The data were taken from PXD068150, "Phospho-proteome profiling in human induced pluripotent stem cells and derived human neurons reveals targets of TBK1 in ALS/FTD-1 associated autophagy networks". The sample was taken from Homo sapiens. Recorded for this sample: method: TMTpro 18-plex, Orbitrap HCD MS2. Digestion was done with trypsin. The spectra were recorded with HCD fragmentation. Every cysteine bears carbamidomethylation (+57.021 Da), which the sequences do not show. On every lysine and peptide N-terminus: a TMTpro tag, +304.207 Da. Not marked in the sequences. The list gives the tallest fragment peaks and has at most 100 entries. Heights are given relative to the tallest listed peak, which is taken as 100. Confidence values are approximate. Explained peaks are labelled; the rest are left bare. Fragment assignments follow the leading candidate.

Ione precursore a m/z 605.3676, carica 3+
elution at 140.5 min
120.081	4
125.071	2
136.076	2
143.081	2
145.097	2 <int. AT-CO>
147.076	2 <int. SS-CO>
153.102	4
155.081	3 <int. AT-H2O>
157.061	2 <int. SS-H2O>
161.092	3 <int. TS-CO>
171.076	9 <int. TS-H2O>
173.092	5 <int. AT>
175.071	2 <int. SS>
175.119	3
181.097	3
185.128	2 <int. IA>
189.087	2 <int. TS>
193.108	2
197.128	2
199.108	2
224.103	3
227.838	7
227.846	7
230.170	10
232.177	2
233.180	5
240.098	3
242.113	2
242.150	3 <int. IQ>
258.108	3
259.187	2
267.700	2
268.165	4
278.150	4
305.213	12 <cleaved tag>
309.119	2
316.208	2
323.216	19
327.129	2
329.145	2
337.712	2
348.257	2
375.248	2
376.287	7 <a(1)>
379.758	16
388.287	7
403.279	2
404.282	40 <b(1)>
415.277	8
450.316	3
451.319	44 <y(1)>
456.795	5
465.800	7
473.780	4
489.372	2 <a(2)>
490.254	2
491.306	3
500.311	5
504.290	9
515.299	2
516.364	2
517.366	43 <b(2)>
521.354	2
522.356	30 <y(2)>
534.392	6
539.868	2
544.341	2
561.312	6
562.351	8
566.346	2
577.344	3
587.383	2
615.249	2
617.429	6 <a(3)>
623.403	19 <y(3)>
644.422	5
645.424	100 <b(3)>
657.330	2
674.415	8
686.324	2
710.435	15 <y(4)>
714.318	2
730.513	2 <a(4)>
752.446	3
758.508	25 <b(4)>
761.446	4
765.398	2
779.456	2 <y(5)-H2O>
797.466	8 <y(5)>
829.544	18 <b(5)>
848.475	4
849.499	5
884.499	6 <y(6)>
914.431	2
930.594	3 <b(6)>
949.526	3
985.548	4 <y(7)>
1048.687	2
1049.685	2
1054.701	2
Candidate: VIQIATSSSTAK (near certain)
Monoisotopic mass: 1813.0806 Da; Matched intensity: 62%; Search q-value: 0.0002; Observed mass: 1813.081 Da; Order taken from the database: none